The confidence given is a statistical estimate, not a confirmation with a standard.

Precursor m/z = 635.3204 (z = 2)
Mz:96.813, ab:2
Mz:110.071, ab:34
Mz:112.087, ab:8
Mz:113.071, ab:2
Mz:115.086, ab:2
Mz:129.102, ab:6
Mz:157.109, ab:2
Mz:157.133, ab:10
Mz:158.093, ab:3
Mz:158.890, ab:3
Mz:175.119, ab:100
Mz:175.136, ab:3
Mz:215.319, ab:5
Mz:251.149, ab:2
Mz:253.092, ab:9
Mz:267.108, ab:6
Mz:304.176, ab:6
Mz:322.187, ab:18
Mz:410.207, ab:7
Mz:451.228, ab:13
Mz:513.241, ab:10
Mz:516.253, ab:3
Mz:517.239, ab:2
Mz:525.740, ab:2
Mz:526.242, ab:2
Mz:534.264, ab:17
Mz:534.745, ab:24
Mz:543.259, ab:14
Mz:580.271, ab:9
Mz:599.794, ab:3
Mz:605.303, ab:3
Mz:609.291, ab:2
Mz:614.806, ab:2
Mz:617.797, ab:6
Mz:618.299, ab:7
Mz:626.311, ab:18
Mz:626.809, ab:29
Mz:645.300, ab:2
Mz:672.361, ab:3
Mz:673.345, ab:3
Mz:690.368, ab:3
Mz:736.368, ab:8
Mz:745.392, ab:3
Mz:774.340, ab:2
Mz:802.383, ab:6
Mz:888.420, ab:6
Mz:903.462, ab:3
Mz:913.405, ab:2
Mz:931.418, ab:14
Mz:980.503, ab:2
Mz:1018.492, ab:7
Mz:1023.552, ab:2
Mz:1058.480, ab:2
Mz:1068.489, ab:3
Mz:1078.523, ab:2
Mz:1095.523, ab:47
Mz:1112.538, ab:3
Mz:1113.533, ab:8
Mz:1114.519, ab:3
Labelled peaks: y1 +R 175.12 | y4 +PFD 534.26 | y5 +R 690.37 | y6²⁺ +E 410.21 | y8²⁺ +HE 543.26 | y9²⁺ +L 599.79 | b3 +ALH 322.19 | b4 +E 451.23 | b5 +E 580.27 | b6 +R 736.37 | b8 +PF 980.50 | b9 +D 1095.52 | y1-H2O 157.11 | y1-NH3 158.09 | y4-H2O 516.25 | y4-NH3 517.24 | y5-H2O 672.36 | y5-NH3 673.35 | y6-NH3 802.38 | y7-NH3 931.42 | y8-NH3 1068.49 | y8-NH3²⁺ 534.75 | b3-H2O 304.18 | a2 157.13 | prec-H2O²⁺ 626.31 | prec-NH3²⁺ 626.81 | int. LH 251.15 | int. HE 267.11 | imm H 110.07 | imm R-NH3 112.09
Best candidate: ALHEERPFDR
Posterior probability: 99%
Chemical formula: C55H84N18O17
Calculated mass: 1268.6262 Da
Bonds covered: 8 of 9
Order not fixed by the main ion series: P7-F8

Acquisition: Species of origin: Frankia alni ACN14a. The sample: strain: ACN14a. Proteins were proteolysed with trypsin. The experiment used Q Exactive as its mass spectrometer.